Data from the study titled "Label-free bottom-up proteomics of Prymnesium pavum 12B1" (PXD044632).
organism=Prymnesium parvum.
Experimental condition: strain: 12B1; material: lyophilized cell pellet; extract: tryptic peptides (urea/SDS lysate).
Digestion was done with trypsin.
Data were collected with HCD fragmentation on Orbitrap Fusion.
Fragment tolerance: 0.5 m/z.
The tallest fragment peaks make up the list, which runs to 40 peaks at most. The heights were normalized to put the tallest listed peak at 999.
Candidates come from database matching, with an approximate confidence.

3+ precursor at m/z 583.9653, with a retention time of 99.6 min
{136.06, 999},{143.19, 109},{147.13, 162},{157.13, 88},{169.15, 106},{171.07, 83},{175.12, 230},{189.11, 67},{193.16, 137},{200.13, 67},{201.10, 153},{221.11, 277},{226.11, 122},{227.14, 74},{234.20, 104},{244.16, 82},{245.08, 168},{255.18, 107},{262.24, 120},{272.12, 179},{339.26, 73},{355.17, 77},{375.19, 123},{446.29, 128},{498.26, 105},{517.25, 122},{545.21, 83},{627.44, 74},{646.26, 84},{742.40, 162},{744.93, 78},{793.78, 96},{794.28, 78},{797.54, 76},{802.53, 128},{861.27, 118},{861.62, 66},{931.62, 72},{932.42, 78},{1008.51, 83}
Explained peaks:
147.13  y1+ +K
262.24  y2+ +D
375.19  y3+ +L
446.29  y4+ +A
517.25  y5+ +A
646.26  y6+ +E
931.62  y9+ +EGV
794.28  y15++
221.11  b2+ +YG
744.93  b14++
244.16  y2-H2O+
245.08  y2-NH3+
193.16  a2+
802.53  y8+ or b15++
136.06  immonium Y
Putative peptide: YGLEDKLEGVEAALDK (very strong, 99%)
Modifications: none
Molecular formula: C77H124N18O28
Precursor error: -5.2 ppm
Intensity explained: 52%
Bond coverage: 9 of 15
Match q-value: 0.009
From protein: ARMET C-terminal domain-containing protein (AB1Y20_011769, A0AB34IID2)
Order not shown by the fragments: L3-L7, E8-V10